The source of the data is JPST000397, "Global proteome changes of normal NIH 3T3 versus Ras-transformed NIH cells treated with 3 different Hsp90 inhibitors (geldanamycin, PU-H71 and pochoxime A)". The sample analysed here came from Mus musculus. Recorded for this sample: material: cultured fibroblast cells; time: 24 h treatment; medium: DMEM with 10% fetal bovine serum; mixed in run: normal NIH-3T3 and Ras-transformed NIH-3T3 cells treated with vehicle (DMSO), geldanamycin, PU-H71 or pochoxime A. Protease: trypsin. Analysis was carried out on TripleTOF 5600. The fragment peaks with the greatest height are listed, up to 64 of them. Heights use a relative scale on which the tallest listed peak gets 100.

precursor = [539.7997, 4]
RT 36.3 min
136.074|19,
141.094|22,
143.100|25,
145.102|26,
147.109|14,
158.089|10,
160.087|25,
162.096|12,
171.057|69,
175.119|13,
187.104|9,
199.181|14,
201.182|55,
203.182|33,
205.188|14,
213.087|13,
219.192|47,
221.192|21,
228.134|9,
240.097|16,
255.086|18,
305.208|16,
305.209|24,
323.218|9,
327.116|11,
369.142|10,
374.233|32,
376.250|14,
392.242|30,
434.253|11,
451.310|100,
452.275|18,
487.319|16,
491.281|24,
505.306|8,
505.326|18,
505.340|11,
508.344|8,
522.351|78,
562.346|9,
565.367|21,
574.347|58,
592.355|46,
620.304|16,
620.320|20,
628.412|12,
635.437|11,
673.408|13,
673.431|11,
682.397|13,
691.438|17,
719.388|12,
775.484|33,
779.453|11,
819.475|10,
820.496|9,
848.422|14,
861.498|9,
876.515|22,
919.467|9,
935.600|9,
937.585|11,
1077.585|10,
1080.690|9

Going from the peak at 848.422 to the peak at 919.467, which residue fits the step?
The distance between the peaks is 71.045, which fits the residue mass of alanine (A), 71.037.

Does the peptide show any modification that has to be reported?
Yes. Reportable: an iTRAQ 8-plex tag on the N-terminus and an iTRAQ 8-plex tag on K15.

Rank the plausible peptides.
(itraq8)-ADEVEALTFPPSSGK(itraq8)
Conf.: 0.99

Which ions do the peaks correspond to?
- 376.250: b1
- 451.310: y1
- 491.281: b2
- 508.344: y2
- 620.320: b3
- 682.397: y4
- 719.388: b4
- 779.453: y5
- 848.422: b5
- 876.515: y6
- 919.467: b6